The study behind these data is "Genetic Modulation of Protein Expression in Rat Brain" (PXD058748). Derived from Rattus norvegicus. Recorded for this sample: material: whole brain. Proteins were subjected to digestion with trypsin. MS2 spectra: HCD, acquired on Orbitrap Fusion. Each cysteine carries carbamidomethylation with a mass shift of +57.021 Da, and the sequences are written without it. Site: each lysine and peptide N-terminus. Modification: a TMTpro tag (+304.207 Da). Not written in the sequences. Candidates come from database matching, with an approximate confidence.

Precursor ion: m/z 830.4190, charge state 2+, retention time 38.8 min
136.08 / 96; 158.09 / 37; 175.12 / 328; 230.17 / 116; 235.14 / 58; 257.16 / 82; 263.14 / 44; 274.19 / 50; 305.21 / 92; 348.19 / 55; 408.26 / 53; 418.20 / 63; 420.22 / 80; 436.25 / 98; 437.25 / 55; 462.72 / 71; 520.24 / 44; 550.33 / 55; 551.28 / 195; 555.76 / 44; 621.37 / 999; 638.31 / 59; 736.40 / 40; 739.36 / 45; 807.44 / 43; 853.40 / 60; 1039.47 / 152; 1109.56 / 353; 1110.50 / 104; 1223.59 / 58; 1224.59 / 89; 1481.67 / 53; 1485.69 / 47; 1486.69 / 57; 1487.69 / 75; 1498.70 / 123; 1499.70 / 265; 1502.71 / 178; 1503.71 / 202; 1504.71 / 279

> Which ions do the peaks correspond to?
y1 +R 175.12; y2 +V 274.19; y3 +Y 437.25; y4 +L 550.33; y5 +A 621.37; y6 +D 736.40; y7 +A 807.44; y10 +STN 1109.56; y11 +D 1224.59; b1 +M 436.25; b2 +D 551.28; b3 +S 638.31; b4 +T 739.36; b5 +N 853.40; b7 +AD 1039.47; b8 +A 1110.50; b9 +L 1223.59; y1-NH3 158.09; y2-NH3 257.16; y3-NH3 420.22; a1 408.26; internal YV-CO 235.14; internal YV 263.14; internal ALY 348.19; Y immonium 136.08; tag ion 305.21

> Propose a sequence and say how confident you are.
MDSTNADALYVR, probability 99%

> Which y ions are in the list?
y1, y2, y3, y4, y5, y6, y7, y10 and y11.

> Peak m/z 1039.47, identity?
m/z 1039.47 is b7: the first 7 residues (MDSTNAD), charge 1+.